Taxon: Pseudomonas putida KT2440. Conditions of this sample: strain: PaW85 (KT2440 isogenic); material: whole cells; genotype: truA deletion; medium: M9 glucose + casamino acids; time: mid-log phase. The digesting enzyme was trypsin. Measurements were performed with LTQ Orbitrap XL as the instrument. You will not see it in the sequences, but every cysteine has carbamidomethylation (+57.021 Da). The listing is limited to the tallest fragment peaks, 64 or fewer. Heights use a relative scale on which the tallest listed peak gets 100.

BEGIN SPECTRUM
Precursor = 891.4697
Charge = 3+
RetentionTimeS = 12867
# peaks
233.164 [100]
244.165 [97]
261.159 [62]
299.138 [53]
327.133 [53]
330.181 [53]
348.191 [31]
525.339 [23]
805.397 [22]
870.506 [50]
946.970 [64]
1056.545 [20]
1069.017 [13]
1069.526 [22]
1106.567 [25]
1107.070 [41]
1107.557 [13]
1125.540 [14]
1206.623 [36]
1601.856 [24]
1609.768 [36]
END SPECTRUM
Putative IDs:
1. LFSITGLDSHPELQYTPFTPAIPK [good, 90%]
Error: -0.9 ppm; Cleavages seen: 7 of 23; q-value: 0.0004; Protein: Polyphosphate kinase (ppk, Q88CG4); Neutral mass: 2671.387 Da; Order not fixed by the main ion series: L1-F2, T5-H10, P11-T16, P17-T19, P20-I22, P23-K24
Identified fragments: 233.164 -> a(2); 244.165 -> y(2); 261.159 -> b(2); 330.181 -> b(3)-H2O; 348.191 -> b(3); 525.339 -> y(5); 870.506 -> y(8); 1106.567 -> y(20)++; 1107.070 -> y(20)++ iso1; 1206.623 -> y(22)++; 1601.856 -> y(14)